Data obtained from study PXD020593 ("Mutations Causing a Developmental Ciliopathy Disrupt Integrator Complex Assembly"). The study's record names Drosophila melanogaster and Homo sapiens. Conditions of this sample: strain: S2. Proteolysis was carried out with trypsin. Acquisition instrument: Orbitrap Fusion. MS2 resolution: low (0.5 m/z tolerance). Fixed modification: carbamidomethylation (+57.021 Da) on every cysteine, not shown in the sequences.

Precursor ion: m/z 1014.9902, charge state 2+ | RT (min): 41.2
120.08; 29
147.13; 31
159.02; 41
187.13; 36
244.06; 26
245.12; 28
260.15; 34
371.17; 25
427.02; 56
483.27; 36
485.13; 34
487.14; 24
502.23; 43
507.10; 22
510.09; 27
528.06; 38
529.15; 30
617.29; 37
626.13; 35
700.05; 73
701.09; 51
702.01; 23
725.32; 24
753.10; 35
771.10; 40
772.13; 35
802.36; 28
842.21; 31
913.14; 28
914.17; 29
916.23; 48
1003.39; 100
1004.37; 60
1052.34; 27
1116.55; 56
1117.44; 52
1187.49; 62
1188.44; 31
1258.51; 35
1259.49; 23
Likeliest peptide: (pyro)-QEWTDGAAALSDALDLEIK
Confidence: 99%
Elemental formula: C89H137N21O33; Share of listed intensity explained: 67%; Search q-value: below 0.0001; Precursor neutral mass: 2027.966 Da; Residues whose order the peaks leave open: Q1-W3, D5-G6, D12-L14, L16-E17
Fragment annotation: y_1 = 147.13 | y_2 = 260.15 | y_4 = 502.23 | y_5 = 617.29 | y_8 = 916.23 | y_9 = 1003.39 | y_10 = 1116.55 | y_11 = 1187.49 | y_12 = 1258.51 | y_16(2+) = 802.36 | b_3 = 427.02 | b_4 = 528.06 | b_6 = 700.05 | b_7 = 771.10 | b_8 = 842.21 | b_9 = 913.14 | y_3-H2O = 371.17 | b_4-H2O = 510.09 | b_5-NH3 = 626.13 | b_7-H2O = 753.10 | immonium W = 159.02 | y_9 13C = 1004.37 | y_11 13C = 1188.44 | y_12 13C = 1259.49